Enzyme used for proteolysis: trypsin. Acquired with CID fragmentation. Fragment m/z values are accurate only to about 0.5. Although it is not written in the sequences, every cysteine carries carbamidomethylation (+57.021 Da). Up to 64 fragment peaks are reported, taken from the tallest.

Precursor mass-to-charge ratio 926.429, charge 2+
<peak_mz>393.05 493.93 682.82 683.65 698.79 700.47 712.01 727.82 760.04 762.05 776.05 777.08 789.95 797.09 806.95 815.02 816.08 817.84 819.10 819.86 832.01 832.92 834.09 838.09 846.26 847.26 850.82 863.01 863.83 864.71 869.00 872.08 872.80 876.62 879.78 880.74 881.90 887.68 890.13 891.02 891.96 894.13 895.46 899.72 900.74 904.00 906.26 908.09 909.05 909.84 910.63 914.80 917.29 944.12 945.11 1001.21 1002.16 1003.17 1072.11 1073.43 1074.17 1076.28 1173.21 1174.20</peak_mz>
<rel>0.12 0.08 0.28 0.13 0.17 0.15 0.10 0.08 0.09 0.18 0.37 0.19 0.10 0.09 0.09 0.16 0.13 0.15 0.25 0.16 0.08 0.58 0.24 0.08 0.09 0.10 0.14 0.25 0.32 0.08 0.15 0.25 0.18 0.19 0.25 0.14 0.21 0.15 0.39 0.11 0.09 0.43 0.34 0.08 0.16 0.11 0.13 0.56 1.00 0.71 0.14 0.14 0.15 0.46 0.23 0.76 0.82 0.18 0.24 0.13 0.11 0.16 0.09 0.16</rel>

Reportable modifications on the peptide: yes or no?
Yes, the peptide carries oxidation on M19.

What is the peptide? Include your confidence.
1) TSGSGTSTTAGPAPNATAM[+15.9949]R, near certain

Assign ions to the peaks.
m/z 393.05: y3
m/z 493.93: y4
m/z 762.05: b9-H2O
m/z 776.05: y7
m/z 777.08: y7 isotope
m/z 847.26: y8
m/z 890.13: b11-H2O
m/z 891.02: b11-H2O isotope
m/z 908.09: b11
m/z 917.29: precursor-H2O++
m/z 944.12: y9
m/z 945.11: y9 isotope
m/z 1001.21: y10
m/z 1072.11: y11
m/z 1076.28: b13
m/z 1173.21: y12 or b14